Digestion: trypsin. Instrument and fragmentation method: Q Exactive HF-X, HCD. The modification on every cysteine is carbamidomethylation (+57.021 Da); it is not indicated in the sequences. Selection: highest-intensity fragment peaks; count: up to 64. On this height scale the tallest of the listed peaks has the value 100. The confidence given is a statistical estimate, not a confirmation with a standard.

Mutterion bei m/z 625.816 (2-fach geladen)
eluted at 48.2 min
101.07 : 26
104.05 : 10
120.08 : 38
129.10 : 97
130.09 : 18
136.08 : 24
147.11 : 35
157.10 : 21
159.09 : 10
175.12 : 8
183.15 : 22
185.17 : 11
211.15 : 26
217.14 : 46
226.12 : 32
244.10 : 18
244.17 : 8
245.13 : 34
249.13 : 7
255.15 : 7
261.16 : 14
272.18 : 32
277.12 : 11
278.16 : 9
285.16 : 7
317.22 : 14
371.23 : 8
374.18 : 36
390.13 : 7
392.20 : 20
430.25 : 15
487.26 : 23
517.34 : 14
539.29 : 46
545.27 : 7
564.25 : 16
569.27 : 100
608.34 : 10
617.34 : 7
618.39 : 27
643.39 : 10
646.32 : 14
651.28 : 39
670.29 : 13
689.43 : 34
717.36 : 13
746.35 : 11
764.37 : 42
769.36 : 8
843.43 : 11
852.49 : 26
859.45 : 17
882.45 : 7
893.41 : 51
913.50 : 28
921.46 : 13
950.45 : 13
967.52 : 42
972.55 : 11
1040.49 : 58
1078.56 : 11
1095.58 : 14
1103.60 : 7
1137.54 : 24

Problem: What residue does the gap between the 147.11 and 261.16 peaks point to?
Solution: The match is asparagine (N): gap 114.05, residue mass 114.04.

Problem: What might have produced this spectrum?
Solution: IPFELSGDMNK
How sure: almost certain, 99%
Not ruled out: none

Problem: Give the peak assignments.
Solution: y10^2 = 569.27, y1-H2O = 129.10, y9 = 1040.49, y8 = 893.41, internal PF-CO = 217.14, y7 = 764.37, y6 = 651.28, Imm-F = 120.08, y7-NH3^2 = 374.18, y1 = 147.11, internal PF = 245.13, b2 = 211.15, y10 = 1137.54, b4 = 487.26, a2 = 183.15, y3 = 392.20, y1-NH3 = 130.09, y5 = 564.25, y2 = 261.16, internal FE = 277.12, Imm-M = 104.05, internal FE-CO = 249.13
Likely interfering peptide: GVQDYATSLGLK (2+, m/z 626.34): b2 = 157.10, b3 = 285.16, y3 = 317.22, y5 = 517.34, y6 = 618.39, y7 = 689.43, y8 = 852.49, y9 = 967.52, y10 = 1095.58